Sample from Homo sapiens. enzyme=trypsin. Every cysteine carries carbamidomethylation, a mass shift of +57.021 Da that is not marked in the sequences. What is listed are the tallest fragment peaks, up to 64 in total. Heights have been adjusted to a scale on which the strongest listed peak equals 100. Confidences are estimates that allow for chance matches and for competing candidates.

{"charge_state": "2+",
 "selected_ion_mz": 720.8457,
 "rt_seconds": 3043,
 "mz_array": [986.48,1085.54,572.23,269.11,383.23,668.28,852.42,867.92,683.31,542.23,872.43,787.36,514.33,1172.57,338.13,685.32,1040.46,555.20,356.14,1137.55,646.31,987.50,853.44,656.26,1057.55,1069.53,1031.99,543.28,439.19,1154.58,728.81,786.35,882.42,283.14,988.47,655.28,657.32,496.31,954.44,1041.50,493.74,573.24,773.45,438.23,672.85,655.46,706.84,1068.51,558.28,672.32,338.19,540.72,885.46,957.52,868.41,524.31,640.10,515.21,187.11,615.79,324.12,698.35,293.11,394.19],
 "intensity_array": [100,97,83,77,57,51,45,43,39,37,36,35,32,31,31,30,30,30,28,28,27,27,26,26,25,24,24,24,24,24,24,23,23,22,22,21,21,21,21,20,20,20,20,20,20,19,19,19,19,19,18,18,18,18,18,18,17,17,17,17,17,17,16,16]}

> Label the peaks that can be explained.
[(269.11, "y2 +SY"), (356.14, "y3 +S"), (683.31, "y6 +NNV"), (1040.46, "y9 +LDE"), (514.33, "b5"), (872.43, "b8 +DEN"), (986.48, "b9 +N"), (1085.54, "b10 +V"), (1172.57, "b11 +S"), (338.13, "y3-H2O"), (383.23, "b4-H2O"), (496.31, "b5-H2O"), (1068.51, "b10-NH3"), (1154.58, "b11-H2O"), (1057.55, "a10")]

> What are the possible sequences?
* TVSLLDENNVSSY	99%

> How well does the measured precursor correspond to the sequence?
The calculated m/z equals 720.8463; accordingly, the error equals -0.8 ppm.

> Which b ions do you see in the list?
b5, b8, b9, b10 and b11.

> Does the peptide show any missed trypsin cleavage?
No.

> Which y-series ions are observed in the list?
y2, y3, y6 and y9.